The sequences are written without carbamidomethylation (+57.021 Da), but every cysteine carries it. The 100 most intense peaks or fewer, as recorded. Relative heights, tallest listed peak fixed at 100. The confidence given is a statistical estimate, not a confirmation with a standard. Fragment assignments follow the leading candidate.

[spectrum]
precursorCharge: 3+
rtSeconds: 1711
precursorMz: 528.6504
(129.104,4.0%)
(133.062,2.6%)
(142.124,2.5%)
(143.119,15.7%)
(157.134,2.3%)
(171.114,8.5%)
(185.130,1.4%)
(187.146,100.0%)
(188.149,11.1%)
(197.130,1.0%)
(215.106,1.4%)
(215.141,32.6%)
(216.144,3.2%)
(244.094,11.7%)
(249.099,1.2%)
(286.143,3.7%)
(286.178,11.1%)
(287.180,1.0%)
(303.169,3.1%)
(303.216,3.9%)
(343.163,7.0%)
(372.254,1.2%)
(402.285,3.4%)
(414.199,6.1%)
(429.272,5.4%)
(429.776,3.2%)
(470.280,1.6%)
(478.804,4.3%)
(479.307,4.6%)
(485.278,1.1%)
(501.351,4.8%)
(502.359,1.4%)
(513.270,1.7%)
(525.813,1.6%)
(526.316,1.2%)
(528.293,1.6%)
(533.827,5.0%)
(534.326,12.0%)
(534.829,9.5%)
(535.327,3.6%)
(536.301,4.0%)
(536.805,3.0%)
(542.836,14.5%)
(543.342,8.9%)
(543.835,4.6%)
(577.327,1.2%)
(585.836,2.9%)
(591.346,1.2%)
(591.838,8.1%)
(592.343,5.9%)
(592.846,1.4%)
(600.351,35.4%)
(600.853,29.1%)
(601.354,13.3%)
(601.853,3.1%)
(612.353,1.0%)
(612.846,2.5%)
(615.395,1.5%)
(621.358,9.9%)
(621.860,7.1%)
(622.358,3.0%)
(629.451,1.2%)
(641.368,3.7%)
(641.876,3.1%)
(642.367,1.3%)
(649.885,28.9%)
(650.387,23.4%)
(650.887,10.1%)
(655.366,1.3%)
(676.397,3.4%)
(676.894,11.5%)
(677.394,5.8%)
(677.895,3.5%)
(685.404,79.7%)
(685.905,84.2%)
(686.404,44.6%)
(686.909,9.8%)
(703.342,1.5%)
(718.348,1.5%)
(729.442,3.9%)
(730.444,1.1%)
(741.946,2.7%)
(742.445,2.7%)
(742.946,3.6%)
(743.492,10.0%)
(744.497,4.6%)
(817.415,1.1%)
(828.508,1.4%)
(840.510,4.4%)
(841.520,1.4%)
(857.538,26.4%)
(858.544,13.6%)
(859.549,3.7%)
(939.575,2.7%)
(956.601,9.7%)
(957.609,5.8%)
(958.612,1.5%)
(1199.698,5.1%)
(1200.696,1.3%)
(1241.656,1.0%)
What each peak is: y2 +RK 303.22, y3 +V 402.29, y4 +V 501.35, y5 +K 629.45, y7 +GG 743.49, y7++ 372.25, y8 +N 857.54, y8++ 429.27, y9 +V 956.60, y9++ 478.80, y10++ +Q 542.84, y11 +D 1199.70, y11++ 600.35, y12++ +V 649.89, y13++ +A 685.40, y14++ +L 741.95, b2 +TL 215.14, b3 +A 286.18, b12++ 591.84, b13++ +V 641.37, y1-H2O 129.10, y8-NH3 840.51, y9-NH3 939.58, y10-NH3++ 534.33, y11-H2O++ 591.35, y13-H2O++ 676.40, y13-NH3++ 676.89, b2-H2O 197.13, a2 187.15, int. AV-CO 143.12, int. LA-CO 157.13, int. AV 171.11, int. LA 185.13, int. VD 215.11, int. DQ 244.09, int. AVD 286.14, int. VDQ 343.16, int. AVDQ 414.20, a2 isotope 188.15, b2 isotope 216.14, b3 isotope 287.18, y8++ isotope 429.78, y9++ isotope 479.31, y4 isotope 502.36, y10-NH3++ isotope 534.83, y10-NH3++ 2nd isotope 535.33, y10++ isotope 543.34, b12++ isotope 592.34, b12++ 2nd isotope 592.85, y11++ isotope 600.85, y11++ 2nd isotope 601.35, y11++ 3rd isotope 601.85, b13++ isotope 641.88, y12++ isotope 650.39, y12++ 2nd isotope 650.89, y13-NH3++ isotope 677.39, y13-NH3++ 2nd isotope 677.90, y13++ isotope 685.91, y13++ 2nd isotope 686.40, y13++ 3rd isotope 686.91, y14++ isotope 742.45, y14++ 2nd isotope 742.95, y7 isotope 744.50, y8-NH3 isotope 841.52, y8 isotope 858.54, y8 2nd isotope 859.55, y9 isotope 957.61, y9 2nd isotope 958.61, y11 isotope 1200.70
Interpretation: TLAVDQVNGGKVVRK
Conf.: 99%
Could also be: none
Modifications: none
Monoisotopic mass: 1582.9155 Da
Error: +8.8 ppm
Intensity explained: 91%
Bond coverage: 12 of 14
Species: Homo sapiens

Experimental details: The material is from Homo sapiens. Proteolysis was carried out with trypsin. Fragmented by HCD.